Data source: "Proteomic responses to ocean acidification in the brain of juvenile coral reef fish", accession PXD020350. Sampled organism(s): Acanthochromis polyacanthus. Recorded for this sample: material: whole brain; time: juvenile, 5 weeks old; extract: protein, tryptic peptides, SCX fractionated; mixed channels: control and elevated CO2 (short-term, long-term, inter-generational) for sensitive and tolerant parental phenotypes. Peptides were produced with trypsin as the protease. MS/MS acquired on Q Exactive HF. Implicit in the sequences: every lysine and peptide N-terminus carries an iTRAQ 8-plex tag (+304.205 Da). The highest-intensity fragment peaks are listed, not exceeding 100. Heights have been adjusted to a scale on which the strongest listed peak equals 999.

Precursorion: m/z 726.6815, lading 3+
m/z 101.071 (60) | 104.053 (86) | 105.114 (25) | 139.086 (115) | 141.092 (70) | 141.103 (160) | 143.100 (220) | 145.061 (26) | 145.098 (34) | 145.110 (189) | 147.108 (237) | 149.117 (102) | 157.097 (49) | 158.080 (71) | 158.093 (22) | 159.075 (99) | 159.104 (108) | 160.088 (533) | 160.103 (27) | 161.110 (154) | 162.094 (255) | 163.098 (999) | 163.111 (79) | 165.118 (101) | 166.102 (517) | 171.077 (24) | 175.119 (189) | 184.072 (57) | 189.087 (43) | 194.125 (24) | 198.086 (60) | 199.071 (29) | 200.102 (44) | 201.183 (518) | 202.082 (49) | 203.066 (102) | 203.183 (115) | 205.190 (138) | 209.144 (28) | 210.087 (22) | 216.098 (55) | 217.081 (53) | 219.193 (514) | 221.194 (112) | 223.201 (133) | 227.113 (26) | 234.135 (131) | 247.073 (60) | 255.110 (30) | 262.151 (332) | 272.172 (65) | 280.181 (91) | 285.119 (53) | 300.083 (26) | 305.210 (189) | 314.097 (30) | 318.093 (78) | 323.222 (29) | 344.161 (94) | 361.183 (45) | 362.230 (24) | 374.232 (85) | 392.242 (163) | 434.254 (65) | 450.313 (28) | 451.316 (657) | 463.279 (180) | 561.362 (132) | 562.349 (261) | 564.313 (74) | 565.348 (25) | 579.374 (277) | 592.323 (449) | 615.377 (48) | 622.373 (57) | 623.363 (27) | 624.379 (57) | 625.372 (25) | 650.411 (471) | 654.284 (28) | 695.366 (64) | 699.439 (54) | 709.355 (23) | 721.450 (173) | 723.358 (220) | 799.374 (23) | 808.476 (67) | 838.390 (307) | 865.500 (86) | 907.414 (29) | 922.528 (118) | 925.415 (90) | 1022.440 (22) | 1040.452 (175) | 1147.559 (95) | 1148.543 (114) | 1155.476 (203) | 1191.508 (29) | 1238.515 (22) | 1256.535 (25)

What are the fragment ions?
101.07 = Q immonium, 104.05 = M immonium, 184.07 = internal GGS-H2O, 198.09 = internal TGG-H2O, 202.08 = internal GGS, 216.10 = internal TGG, 300.08 = internal DSD-H2O, 305.21 = tag ion, 318.09 = internal DSD, 392.24 = b1, 451.32 = y1, 463.28 = b2, 561.36 = y2-H2O, 562.35 = y2-NH3, 579.37 = y2, 592.32 = b3, 650.41 = y3, 695.37 = a4, 721.45 = y4, 723.36 = b4, 808.48 = y5, 838.39 = b5, 865.50 = y6, 907.41 = b6-H2O, 922.53 = y7, 925.42 = b6, 1022.44 = b7-H2O, 1040.45 = b7, 1155.48 = b8, 1238.52 = b9-H2O, 1256.54 = b9

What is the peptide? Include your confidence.
SAEMDSDDTGGSAAQK [0.99]

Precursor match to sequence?
That is an error of -6.5 ppm, since the calculated m/z is 726.6862.

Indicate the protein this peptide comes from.
Kinesin-like protein (A0A3Q1GCI7), residues 813 to 828 (not unique: other genes encoding it, 1).